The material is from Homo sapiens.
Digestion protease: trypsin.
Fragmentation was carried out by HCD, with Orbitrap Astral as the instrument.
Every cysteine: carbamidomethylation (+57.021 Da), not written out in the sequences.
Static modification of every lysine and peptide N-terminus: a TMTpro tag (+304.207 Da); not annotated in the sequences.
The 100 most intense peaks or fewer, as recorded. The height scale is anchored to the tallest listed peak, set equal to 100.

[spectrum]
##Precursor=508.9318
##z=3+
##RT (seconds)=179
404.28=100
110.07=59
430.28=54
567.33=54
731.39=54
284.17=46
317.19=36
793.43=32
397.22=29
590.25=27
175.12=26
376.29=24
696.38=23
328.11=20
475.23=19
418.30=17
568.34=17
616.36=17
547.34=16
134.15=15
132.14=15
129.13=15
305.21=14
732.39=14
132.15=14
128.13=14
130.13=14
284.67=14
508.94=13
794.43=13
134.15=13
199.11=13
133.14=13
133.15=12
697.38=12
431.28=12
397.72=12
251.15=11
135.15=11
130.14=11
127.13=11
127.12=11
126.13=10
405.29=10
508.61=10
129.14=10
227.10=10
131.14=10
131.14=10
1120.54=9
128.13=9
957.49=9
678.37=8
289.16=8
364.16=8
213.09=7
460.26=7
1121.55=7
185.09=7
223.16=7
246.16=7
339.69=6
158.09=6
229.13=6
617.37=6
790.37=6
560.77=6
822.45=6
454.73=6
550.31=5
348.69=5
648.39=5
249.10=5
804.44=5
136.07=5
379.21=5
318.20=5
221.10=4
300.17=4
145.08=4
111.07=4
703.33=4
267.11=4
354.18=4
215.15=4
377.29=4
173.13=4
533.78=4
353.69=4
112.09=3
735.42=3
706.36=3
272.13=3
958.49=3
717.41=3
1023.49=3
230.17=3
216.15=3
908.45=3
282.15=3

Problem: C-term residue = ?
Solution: Arginine (R)

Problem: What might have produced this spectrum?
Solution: IETSSLDGENR
Probability: 99%

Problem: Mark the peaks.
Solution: 112.09 (immonium R-NH3); 126.13 (reporter); 127.12 (reporter); 127.13 (reporter); 128.13 (reporter); 128.13 (reporter); 129.13 (reporter); 129.14 (reporter); 130.13 (reporter); 130.14 (reporter); 131.14 (reporter); 131.14 (reporter); 132.14 (reporter); 132.15 (reporter); 133.14 (reporter); 133.15 (reporter); 134.15 (reporter); 134.15 (reporter); 135.15 (reporter); 158.09 (y1-NH3+); 175.12 (y1+); 272.13 (y2-NH3+); 289.16 (y2+); 305.21 (cleaved tag); 418.30 (b1+); 475.23 (y4+); 547.34 (b2+); 590.25 (y5+); 648.39 (b3+); 703.33 (y6+); 717.41 (b4-H2O+); 735.42 (b4+); 790.37 (y7+); 804.44 (b5-H2O+); 822.45 (b5+)
Looks chimeric with: VPDDPEHLAAR, charge 3, m/z 508.61; its peaks: 246.16 (y2+); 317.19 (y3+); 430.28 (y4+); 567.33 (y5+); 616.36 (b3+); 696.38 (y6+); 731.39 (b4+); 793.43 (y7+); 908.45 (y8+); 957.49 (b6+); 1023.49 (y9+); 1120.54 (y10+)